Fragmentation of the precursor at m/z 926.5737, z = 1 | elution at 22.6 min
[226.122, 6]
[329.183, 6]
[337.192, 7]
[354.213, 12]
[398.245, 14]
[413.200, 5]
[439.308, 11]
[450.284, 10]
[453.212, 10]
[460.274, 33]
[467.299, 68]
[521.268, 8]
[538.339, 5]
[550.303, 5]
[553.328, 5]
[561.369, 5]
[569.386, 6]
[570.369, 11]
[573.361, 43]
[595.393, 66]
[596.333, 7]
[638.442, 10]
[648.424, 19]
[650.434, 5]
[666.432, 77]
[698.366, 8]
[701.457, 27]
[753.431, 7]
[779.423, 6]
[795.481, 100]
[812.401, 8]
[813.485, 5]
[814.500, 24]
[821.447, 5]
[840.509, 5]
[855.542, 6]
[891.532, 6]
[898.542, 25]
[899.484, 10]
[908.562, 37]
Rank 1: PQKIKAEL
Conf.: 0.98
Calculated monoisotopic mass: 925.5597 Da
Matched intensity: 70%
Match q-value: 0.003
Protein's organism: Homo sapiens
Observed mass: 925.566 Da
Order not shown by the fragments: P1-Q2
Assigned peaks: 226.122 b2, 329.183 internal KAE, 354.213 b3, 439.308 a4, 460.274 y4, 467.299 b4, 573.361 y5, 595.393 b5, 638.442 a6, 648.424 b6-H2O, 666.432 b6, 701.457 y6, 795.481 b7, 908.562 prec-H2O

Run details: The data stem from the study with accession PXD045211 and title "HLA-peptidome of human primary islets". The analysed material came from Homo sapiens. Conditions of this sample: material: pancreatic islets; clinical group: non-diabetic donor; treatment: none (untreated); extract: HLA class I-bound peptides (W6/32 immunoprecipitation). No protease was added before measurement. Acquired on timsTOF SCP.